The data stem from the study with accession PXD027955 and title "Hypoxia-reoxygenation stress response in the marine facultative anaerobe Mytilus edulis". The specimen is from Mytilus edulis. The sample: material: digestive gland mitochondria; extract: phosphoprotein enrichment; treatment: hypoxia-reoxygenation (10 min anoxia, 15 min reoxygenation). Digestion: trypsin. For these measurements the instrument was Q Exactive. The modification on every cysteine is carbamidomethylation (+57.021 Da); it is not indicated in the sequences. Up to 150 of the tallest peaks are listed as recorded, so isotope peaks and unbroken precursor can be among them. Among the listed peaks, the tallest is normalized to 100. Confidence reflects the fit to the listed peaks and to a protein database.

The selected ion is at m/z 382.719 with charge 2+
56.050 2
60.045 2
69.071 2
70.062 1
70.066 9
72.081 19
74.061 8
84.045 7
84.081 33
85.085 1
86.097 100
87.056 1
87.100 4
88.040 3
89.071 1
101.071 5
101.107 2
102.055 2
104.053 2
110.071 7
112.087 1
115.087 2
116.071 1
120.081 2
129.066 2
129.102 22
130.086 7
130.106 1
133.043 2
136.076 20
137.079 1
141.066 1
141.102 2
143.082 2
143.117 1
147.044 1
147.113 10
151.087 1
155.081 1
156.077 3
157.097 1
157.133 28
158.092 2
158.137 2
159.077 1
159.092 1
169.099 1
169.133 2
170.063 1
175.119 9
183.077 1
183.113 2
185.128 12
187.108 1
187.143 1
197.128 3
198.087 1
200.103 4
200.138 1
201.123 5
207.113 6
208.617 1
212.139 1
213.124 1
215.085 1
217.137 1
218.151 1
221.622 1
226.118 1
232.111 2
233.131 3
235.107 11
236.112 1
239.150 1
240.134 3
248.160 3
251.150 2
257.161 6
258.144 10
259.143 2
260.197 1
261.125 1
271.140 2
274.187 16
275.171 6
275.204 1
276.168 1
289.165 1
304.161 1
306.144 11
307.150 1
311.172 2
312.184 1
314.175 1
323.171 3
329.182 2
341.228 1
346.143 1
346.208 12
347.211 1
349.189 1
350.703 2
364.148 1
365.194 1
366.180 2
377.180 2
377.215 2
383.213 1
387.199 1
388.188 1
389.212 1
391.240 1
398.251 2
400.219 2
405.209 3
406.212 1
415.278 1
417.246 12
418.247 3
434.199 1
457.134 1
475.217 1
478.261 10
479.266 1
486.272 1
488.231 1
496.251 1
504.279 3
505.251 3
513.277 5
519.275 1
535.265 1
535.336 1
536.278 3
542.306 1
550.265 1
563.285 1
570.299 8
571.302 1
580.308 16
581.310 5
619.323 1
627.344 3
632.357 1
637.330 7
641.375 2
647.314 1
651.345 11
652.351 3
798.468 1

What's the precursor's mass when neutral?
The expression (m/z − 1.00728) × 2 evaluates to 763.423 Da.

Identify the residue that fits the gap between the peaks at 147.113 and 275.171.
A gap of 128.058 fits glutamine (Q), residue mass 128.059.

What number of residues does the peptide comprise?
7 residues.

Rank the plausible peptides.
LAYAAQK
Estimated confidence: high

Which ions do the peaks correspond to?
imm Q-NH3: 84.045
imm K-NH3: 84.081
imm K-NH3 isotope: 85.085
imm L/I: 86.097
imm L/I isotope: 87.100
imm Q: 101.071
imm K: 101.107
int(AA-CO): 115.087
y1-H2O: 129.102
y1-NH3: 130.086
y1-H2O isotope: 130.106
imm Y: 136.076
imm Y isotope: 137.079
int(AA): 143.082
y1: 147.113
a2: 157.133
a2 isotope: 158.137
b2: 185.128
int(AQ): 200.103
int(AY-CO): 207.113
int(AY): 235.107
int(AY) isotope: 236.112
y2-H2O: 257.161
y2-NH3: 258.144
int(AAQ): 271.140
y2: 275.171
int(AYA): 306.144
int(AYA) isotope: 307.150
y3-NH3: 329.182
y3: 346.208
y3 isotope: 347.211
int(AYAA): 377.180
y4-NH3: 400.219
y4: 417.246
y4 isotope: 418.247
y5-NH3: 563.285
y5: 580.308
y5 isotope: 581.310
y6: 651.345
y6 isotope: 652.351

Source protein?
ABCC9 (MEDL_63828, A0A8S3VBW3), residues 760 to 766.

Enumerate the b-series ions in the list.
b2.

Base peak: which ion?
What appears at m/z 86.097 is imm L/I, namely the immonium ion of leucine or isoleucine.